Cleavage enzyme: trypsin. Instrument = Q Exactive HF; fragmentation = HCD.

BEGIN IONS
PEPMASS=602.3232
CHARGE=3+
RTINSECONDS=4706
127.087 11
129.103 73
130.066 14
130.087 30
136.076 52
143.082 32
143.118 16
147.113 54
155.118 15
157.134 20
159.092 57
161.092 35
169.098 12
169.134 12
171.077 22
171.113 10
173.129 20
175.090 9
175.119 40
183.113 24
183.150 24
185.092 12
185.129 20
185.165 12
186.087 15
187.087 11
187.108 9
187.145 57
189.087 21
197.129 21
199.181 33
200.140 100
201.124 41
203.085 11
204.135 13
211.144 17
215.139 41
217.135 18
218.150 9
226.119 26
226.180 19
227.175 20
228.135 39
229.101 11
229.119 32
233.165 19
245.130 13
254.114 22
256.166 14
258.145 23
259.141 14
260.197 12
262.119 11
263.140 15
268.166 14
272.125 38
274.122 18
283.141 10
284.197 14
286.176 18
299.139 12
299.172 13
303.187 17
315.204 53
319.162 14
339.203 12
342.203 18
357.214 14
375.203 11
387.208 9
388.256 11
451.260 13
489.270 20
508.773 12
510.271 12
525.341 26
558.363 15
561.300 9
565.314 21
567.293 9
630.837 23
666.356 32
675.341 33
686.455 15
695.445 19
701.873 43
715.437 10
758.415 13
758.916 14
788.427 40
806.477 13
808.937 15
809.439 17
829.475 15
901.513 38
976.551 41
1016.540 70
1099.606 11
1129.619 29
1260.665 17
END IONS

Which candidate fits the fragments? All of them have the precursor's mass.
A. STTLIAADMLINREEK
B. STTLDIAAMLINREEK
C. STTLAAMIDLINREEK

C.

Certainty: 0.99
Matched peaks:
- y(1)-H2O+, 129.103
- y(1)-NH3+, 130.087
- y(1)+, 147.113
- a(2)+, 161.092
- b(2)-H2O+, 171.077
- b(2)+, 189.087
- LAA internal, 256.166
- y(2)-H2O+, 258.145
- TLA-H2O internal, 268.166
- b(3)-H2O+, 272.125
- AAM internal, 274.122
- TLA internal, 286.176
- IDL internal, 342.203
- TLAA internal, 357.214
- LAAM internal, 387.208
- y(7)++, 451.260
- y(8)++, 508.773
- y(4)+, 561.300
- y(9)++, 565.314
- y(10)++, 630.837
- y(11)++, 666.356
- y(5)+, 675.341
- y(12)++, 701.873
- y(13)++, 758.415
- y(13)++ M+1, 758.916
- y(6)+, 788.427
- y(14)++, 808.937
- y(14)++ M+1, 809.439
- y(7)+, 901.513
- y(8)+, 1016.540
- y(9)+, 1129.619
- y(10)+, 1260.665